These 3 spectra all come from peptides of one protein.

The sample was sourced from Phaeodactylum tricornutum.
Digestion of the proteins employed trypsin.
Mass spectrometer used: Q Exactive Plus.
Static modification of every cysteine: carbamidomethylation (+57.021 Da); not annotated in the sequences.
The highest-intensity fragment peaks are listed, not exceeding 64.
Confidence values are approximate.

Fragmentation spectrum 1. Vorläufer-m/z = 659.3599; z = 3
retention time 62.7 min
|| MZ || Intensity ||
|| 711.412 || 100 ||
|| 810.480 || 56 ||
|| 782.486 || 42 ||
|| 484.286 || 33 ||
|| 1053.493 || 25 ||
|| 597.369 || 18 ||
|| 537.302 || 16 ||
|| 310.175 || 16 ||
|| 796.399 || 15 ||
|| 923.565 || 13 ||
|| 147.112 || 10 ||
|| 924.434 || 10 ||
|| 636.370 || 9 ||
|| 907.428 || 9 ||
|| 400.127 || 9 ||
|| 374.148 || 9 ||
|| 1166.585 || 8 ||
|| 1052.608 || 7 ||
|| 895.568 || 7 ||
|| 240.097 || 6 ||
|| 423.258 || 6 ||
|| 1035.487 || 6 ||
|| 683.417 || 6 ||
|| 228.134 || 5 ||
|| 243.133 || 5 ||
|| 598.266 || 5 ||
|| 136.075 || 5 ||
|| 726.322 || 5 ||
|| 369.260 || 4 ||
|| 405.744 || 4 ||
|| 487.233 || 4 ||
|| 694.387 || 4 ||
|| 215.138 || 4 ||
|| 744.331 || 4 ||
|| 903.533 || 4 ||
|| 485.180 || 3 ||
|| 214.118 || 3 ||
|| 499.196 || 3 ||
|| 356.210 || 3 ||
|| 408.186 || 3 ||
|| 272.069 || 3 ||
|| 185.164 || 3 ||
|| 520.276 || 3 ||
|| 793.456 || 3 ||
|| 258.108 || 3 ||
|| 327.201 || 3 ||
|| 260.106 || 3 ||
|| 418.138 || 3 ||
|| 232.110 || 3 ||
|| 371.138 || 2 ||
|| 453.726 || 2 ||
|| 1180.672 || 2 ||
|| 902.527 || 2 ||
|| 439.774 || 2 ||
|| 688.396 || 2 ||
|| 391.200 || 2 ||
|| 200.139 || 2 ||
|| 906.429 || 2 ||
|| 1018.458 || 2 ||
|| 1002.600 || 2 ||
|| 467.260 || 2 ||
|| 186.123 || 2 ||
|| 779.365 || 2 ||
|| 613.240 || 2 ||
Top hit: RLVDLNVIEQCVNLYK
Reliability: 0.99
Peak annotations: 136.075: Y immonium; 147.112: y1; 186.123: int. NV-CO; 200.139: int. LN-CO; 214.118: int. NV; 215.138: int. IE-CO; 228.134: int. LN; 232.110: int. CV-CO; 240.097: int. EQ-H2O; 243.133: int. IE; 258.108: int. EQ; 260.106: int. CV; 310.175: y2; 327.201: int. LNV; 356.210: b6 2+; 369.260: b3; 374.148: int. CVN; 400.127: int. EQC-H2O; 405.744: b7 2+; 418.138: int. EQC; 423.258: y3; 467.260: b4-NH3; 484.286: b4; 487.233: int. CVNL; 520.276: y4-NH3; 537.302: y4; 597.369: b5; 636.370: y5; 683.417: a6; 694.387: b6-NH3; 711.412: b6; 782.486: a7; 793.456: b7-NH3; 796.399: y6; 810.480: b7; 895.568: a8; 907.428: y7-NH3; 923.565: b8; 1035.487: y8-H2O; 1052.608: b9; 1053.493: y8; 1166.585: y9; 1180.672: b10

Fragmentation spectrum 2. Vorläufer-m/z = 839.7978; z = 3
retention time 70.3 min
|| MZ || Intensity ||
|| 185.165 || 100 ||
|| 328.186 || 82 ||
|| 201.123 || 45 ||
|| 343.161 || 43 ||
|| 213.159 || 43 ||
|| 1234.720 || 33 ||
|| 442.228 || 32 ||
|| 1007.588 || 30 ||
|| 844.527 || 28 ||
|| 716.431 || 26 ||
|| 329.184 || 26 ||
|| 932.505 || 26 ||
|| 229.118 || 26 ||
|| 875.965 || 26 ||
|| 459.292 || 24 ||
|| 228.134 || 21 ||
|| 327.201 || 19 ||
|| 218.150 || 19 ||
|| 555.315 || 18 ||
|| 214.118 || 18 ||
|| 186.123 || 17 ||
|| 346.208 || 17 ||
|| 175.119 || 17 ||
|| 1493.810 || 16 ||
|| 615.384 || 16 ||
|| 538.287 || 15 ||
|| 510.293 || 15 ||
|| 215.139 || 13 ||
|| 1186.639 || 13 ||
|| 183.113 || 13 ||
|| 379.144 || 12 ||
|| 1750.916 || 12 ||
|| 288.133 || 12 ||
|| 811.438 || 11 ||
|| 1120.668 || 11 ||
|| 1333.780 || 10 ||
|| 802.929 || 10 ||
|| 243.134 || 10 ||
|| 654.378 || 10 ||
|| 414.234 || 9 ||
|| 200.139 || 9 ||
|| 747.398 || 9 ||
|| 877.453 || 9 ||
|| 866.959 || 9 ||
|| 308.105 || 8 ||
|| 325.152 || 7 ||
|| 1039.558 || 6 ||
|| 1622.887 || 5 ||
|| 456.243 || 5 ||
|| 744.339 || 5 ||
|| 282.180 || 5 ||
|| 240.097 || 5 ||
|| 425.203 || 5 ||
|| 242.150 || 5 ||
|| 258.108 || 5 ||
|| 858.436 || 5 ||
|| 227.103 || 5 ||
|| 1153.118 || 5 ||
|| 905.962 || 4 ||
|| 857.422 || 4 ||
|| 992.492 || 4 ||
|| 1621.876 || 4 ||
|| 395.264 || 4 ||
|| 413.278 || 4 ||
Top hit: LVDLNVIEQCVNLYKTGVIQAK
Reliability: 0.98
Peak annotations: 185.165: a2; 186.123: int. NV-CO; 200.139: y2-H2O; 201.123: y2-NH3; 213.159: b2; 214.118: int. NV; 215.139: int. IE-CO; 218.150: y2; 228.134: int. LN; 229.118: int. DL; 240.097: int. EQ-H2O; 242.150: int. IQ; 243.134: int. IE; 258.108: int. EQ; 327.201: int. LNV; 328.186: b3; 329.184: y3-NH3; 343.161: int. DLN; 346.208: y3; 442.228: int. VDLN; 456.243: int. NVIE; 459.292: y4; 538.287: b5-NH3; 555.315: b5; 615.384: y6; 654.378: b6; 716.431: y7; 747.398: y13 2+; 802.929: y14-NH3 2+; 811.438: y14 2+; 844.527: y8; 866.959: y15-H2O 2+; 875.965: y15 2+; 932.505: y16 2+; 1007.588: y9; 1120.668: y10; 1153.118: y20 2+; 1234.720: y11; 1333.780: y12; 1493.810: y13; 1621.876: y14; 1622.887: y14 isotope; 1750.916: y15

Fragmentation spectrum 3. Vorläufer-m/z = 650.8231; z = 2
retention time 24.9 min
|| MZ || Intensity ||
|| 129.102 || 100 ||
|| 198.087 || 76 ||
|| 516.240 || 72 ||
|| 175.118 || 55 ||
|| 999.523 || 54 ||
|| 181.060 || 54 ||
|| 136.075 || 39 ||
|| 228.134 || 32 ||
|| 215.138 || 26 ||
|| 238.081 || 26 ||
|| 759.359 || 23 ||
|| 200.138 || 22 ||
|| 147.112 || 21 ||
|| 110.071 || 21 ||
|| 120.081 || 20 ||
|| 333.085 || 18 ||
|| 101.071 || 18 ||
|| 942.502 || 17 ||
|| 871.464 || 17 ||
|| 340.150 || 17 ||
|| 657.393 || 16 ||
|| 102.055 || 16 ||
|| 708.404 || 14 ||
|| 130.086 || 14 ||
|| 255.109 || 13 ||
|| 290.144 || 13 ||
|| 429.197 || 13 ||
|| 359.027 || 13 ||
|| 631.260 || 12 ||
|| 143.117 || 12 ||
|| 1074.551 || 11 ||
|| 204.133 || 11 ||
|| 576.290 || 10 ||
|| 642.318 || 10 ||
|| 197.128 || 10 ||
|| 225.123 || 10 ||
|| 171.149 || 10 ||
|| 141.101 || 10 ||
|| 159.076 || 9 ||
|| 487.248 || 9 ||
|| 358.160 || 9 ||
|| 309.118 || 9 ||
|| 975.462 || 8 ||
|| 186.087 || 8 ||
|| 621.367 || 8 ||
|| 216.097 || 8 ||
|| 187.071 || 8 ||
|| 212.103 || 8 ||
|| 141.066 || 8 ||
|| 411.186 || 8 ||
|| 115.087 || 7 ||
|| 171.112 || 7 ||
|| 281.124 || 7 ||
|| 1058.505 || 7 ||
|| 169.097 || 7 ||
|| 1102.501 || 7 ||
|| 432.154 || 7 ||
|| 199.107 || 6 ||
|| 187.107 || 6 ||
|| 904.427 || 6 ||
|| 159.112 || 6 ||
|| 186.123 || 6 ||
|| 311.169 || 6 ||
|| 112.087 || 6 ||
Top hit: ELDAIKDPEDR
Reliability: 0.99
Peak annotations: 102.055: a1; 112.087: R-NH3 immonium; 175.118: y1; 215.138: a2; 225.123: b2-H2O; 290.144: y2; 340.150: b3-H2O; 358.160: b3; 411.186: b4-H2O; 429.197: b4; 516.240: y4; 631.260: y5; 759.359: y6; 1058.505: y9

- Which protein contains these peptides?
  Carbonic anhydrase (CA, Q945G8).

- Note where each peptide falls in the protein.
  ELDAIKDPEDR (189-199), RLVDLNVIEQCVNLYK (202-217), LVDLNVIEQCVNLYKTGVIQAK (203-224).

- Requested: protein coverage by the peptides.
  In residues: 34 of 282, or 12%.